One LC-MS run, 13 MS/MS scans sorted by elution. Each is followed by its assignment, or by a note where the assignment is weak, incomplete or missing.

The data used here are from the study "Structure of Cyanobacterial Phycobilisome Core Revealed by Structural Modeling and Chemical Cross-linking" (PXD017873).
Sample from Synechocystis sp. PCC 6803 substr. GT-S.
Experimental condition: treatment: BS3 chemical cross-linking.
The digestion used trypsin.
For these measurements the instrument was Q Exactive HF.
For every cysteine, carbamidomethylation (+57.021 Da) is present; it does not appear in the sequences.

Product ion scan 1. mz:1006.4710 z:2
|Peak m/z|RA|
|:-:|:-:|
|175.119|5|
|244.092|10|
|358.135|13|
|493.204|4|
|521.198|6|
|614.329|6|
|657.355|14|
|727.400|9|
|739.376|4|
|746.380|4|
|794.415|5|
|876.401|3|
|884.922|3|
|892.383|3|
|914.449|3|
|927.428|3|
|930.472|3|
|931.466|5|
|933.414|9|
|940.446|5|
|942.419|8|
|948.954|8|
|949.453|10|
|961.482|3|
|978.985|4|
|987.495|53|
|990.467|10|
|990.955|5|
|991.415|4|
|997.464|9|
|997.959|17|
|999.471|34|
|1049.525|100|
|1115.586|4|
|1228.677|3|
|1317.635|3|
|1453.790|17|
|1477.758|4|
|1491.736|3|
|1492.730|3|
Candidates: unassigned

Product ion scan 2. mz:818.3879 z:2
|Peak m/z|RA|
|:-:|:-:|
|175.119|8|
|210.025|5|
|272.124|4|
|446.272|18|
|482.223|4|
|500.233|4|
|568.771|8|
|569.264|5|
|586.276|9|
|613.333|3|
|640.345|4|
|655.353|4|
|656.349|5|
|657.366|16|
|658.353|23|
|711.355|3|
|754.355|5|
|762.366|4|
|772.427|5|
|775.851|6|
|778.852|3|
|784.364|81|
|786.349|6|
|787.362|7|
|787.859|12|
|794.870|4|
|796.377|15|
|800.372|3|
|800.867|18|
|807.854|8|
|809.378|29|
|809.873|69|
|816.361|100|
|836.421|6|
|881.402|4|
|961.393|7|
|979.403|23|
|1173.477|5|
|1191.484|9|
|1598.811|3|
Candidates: unidentified

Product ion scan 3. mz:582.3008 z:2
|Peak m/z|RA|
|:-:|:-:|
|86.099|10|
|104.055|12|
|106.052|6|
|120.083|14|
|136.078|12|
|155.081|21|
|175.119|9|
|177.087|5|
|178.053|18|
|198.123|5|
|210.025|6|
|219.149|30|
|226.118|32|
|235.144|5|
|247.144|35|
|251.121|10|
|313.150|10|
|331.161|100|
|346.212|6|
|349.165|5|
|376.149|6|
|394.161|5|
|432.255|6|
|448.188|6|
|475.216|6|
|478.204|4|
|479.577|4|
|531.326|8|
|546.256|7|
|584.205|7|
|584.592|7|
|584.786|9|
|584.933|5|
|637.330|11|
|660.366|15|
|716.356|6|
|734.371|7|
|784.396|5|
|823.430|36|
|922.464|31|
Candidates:
#1 ETYVALGVPGAS: good
Identified fragments:
331.161: y4
226.118: int. PGA
136.078: immonium Y
86.099: immonium L/I
313.150: y4-H2O
546.256: b5-H2O
734.371: b7
376.149: b3-H2O
475.216: b4-H2O
716.356: b7-H2O
106.052: y1
177.087: y2
394.161: b3

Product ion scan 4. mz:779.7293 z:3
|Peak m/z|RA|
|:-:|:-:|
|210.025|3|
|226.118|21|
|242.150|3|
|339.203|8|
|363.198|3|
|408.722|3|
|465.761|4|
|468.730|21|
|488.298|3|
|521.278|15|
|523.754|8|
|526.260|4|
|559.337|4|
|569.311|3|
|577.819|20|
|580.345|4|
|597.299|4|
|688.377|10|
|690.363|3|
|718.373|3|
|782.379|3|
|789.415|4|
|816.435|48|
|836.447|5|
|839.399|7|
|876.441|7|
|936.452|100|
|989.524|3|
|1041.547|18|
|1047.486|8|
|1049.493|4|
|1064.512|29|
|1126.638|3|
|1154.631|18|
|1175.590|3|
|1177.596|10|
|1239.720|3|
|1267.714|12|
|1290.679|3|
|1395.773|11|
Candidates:
#1 ARGEYLSGSQLDALSATVAEGNK: good
Identified fragments:
876.441: y9
1049.493: b10
789.415: y8
690.363: b6
989.524: y10
1175.590: y12
718.373: y7

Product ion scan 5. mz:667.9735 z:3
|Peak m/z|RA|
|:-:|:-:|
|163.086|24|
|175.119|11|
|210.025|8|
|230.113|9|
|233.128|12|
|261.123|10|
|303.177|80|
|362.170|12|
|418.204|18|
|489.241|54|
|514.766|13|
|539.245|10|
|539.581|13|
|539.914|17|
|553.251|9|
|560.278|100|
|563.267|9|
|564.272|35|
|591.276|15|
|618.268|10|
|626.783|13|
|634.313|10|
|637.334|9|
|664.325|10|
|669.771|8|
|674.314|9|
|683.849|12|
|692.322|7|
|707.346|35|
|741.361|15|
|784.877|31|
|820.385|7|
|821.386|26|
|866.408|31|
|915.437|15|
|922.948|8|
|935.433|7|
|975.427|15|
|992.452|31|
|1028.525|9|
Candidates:
#1 (+43.01)-FPYTTQTQGNNFAADQR: good
Identified fragments:
560.278: y5
303.177: y2
489.241: y4
707.346: y6
992.452: y9
821.386: y7
163.086: a1
418.204: y3
591.276: int. PYTTQ
975.427: y9-NH3
362.170: int. PYT
233.128: int. PY-CO
175.119: y1
261.123: int. PY
230.113: int. TQ
935.433: y8
692.322: int. PYTTQT

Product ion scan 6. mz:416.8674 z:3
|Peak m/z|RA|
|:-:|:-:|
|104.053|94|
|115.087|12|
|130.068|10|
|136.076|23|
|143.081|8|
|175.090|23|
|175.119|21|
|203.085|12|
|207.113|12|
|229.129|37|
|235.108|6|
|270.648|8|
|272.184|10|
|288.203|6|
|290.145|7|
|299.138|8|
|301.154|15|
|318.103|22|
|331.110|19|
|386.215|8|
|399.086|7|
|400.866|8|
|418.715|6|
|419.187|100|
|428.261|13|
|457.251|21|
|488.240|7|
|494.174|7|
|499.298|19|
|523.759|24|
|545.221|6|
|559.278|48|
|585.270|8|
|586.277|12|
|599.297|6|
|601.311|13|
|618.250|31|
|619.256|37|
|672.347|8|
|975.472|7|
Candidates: unidentified

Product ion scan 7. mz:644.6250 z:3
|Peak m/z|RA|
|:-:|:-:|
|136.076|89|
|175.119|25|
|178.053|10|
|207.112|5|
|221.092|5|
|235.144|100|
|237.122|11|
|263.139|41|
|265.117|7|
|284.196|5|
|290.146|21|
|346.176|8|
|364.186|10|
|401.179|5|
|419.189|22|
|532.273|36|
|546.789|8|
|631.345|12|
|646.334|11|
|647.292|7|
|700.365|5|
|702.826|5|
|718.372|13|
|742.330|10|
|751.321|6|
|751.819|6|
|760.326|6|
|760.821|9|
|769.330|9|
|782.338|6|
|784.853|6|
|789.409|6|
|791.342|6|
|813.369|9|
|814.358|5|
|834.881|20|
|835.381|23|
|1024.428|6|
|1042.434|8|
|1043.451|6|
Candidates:
#1 YVTYATFTGDASVLEDR with an aluminium ion in place of three protons (+23.958 Da) (unlocalised): good
Identified fragments:
235.144: a2
136.076: immonium Y
263.139: b2
532.273: y4
175.119: y1
419.189: y3
290.146: y2
718.372: y6
631.345: y5
237.122: int. TY-CO
364.186: b3
346.176: b3-H2O
265.117: int. TY
789.409: y7
700.365: y6-H2O
401.179: y3-H2O

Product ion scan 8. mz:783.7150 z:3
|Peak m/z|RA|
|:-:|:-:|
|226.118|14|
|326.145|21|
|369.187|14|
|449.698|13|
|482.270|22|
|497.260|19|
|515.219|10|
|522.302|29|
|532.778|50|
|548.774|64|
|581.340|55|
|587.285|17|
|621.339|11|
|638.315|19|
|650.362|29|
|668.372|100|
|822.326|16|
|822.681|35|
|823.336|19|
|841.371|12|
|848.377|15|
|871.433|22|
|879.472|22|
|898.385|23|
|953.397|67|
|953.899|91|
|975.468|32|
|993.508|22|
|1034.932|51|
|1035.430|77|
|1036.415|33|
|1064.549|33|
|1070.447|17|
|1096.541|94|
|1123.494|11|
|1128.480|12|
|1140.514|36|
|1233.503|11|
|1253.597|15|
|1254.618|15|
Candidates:
#1 QGPSN(+0.98)DIQGLELPQSYFNAAAK: tentative
#2 QGPSNDIQ(+0.98)GLELPQSYFNAAAK: speculative
#3 Q(+0.98)GPSNDIQGLELPQSYFNAAAK: speculative
Too few site-determining ions to place the modification firmly.
Identified fragments (first sequence):
1096.541: y10
548.774: y10++
1140.514: b11
898.385: b9
871.433: y8
1253.597: b12
841.371: b8
1123.494: b11-NH3
621.339: y6

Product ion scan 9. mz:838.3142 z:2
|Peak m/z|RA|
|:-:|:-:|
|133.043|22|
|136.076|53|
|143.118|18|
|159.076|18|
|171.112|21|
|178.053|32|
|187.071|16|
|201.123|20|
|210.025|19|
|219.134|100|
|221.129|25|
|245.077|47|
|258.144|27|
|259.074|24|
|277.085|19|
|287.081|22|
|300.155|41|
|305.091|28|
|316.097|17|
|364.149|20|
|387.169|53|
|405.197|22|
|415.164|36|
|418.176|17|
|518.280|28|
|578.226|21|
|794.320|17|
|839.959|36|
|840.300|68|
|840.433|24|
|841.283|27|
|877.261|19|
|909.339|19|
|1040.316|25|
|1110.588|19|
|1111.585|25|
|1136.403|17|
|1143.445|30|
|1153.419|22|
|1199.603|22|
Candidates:
#1 EM(+15.99)GVYLDYICSGLS plus an iron(III) ion in place of three protons (+52.911 Da), site not determined: tentative
Identified fragments:
219.134: y2
136.076: immonium Y
415.164: b4-H2O
305.091: int. CSG
258.144: y3-H2O
1040.316: b8
259.074: b2-H2O
133.043: immonium C(cam)
287.081: int. CSG-H2O
578.226: b5-H2O
201.123: y2-H2O
277.085: b2
877.261: b7
316.097: b3-H2O
418.176: int. ICSG

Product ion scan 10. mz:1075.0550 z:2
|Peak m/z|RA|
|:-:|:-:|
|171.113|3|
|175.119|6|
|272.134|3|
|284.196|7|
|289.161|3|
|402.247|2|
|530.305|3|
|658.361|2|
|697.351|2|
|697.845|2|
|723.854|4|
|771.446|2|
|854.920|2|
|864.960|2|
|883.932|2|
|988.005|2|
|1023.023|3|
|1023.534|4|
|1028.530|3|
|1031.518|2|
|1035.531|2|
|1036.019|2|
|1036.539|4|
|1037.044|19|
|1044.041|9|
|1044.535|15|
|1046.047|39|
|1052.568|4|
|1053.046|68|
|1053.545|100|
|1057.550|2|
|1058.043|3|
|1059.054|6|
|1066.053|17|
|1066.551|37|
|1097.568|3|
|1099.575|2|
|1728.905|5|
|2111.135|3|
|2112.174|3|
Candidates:
#1 AVIVPFEQLNQTLQQINR + a calcium ion in place of two protons (+37.947 Da) (site open): fair
Identified fragments:
1066.551: parent-NH3++
1066.053: parent-H2O++
284.196: b3
175.119: y1
272.134: y2-NH3
530.305: y4
1097.568: y9-NH3
171.113: b2
289.161: y2
658.361: y5
402.247: y3
771.446: y6
883.932: y14++

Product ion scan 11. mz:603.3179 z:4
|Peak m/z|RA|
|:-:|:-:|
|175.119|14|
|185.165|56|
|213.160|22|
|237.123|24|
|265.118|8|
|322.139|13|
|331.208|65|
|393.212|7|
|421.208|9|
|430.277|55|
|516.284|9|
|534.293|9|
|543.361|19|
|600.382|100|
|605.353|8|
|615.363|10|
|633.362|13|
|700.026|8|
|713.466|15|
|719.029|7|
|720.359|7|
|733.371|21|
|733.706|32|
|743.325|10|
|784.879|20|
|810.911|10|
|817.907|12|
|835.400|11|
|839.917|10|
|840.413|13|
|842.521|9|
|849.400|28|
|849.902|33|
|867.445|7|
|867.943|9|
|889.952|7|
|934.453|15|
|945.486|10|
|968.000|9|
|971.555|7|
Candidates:
#1 LVTYGVVSGDVTPIEEIGLVGVR plus a calcium ion in place of two protons (+37.947 Da), site not determined: good
Identified fragments:
600.382: y6
331.208: y3
185.165: a2
430.277: y4
237.123: int. TY-CO
213.160: b2
543.361: y5
713.466: y7
175.119: y1
322.139: int. TYG
633.362: b6
840.413: y16++ M+1
839.917: y16++
516.284: b5-H2O
534.293: b5
421.208: int. VTYG
265.118: int. TY
971.555: y9

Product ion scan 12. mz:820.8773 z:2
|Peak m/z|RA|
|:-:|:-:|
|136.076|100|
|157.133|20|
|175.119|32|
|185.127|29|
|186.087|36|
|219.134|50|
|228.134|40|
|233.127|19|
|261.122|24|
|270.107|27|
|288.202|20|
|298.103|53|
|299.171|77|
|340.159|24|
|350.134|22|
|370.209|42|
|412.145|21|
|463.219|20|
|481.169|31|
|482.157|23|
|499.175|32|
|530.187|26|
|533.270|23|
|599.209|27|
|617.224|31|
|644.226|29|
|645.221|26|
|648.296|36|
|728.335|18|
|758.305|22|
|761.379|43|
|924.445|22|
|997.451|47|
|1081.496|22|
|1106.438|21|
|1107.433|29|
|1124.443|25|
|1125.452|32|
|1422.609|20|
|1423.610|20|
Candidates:
#1 D(-18.01)EANSYLDYAINALS: speculative
#2 DE(-18.01)ANSYLDYAINALS: speculative
Too few site-determining ions to place the modification firmly.
Identified fragments (first sequence):
136.076: immonium Y
299.171: int. AIN
298.103: b3
219.134: y2
370.209: int. AINA
228.134: int. IN
186.087: int. AN
1125.452: b10 M+1
499.175: b5
481.169: b5-H2O
644.226: b6-H2O
1107.433: b10-NH3
185.127: int. AI
270.107: a3
645.221: b6-NH3
1124.443: b10
482.157: b5-NH3
758.305: b7-NH3
350.134: int. DYA
1106.438: b10-H2O
412.145: b4
1423.610: b13 M+1
157.133: int. AI-CO
1422.609: b13
463.219: int. LDYA

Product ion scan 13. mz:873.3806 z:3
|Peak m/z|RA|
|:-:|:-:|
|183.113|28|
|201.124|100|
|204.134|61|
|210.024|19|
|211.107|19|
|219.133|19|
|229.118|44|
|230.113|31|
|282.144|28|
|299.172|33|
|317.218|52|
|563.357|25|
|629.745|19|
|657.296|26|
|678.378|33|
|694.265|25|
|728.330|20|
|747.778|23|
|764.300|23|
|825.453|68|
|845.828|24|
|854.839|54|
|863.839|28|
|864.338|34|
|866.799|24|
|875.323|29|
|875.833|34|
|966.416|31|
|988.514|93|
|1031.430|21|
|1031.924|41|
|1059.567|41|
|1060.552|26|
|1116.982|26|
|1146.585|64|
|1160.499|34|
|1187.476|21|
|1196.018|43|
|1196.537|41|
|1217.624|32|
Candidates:
#1 EVASGLMSSDDAAEASAYFDFVIGK with a calcium ion in place of two protons (+37.947 Da) (unlocalised): tentative
Identified fragments:
201.124: a2
988.514: y8
825.453: y7
1146.585: y10
204.134: y2
317.218: y3
229.118: b2
1031.924: y19++ M+1
1059.567: y9
678.378: y6
1217.624: y11
230.113: int. ASA
282.144: b3-H2O
563.357: y5
1031.430: y19++
211.107: b2-H2O